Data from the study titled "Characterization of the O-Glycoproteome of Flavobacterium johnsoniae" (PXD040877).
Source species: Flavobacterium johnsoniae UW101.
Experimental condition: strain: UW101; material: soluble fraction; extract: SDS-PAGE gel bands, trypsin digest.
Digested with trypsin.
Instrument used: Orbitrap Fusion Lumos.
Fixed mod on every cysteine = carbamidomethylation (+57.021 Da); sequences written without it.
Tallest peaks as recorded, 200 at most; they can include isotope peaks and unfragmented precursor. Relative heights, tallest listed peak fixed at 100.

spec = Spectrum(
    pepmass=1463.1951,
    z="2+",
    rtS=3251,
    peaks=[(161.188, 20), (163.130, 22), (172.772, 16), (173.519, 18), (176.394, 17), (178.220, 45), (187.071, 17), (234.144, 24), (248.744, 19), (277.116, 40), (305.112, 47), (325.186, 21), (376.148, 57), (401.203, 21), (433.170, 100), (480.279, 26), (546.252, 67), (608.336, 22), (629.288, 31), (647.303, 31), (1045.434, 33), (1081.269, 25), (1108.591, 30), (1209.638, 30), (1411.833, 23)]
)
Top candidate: [Delta:H(2)C(2)]-DYAGLTGEETVYDLYTGTGTIAQFVSK
Assignment confidence: 40%
Measured neutral mass: 2924.376 Da
Fragment ions: 187.071 (int(GE)), 234.144 (y2), 277.116 (a2), 305.112 (b2), 376.148 (b3), 401.203 (int(LTGE)), 433.170 (b4), 480.279 (y4), 546.252 (b5), 608.336 (y5), 629.288 (b6-H2O), 647.303 (b6), 1045.434 (b10-H2O), 1108.591 (y11), 1209.638 (y12)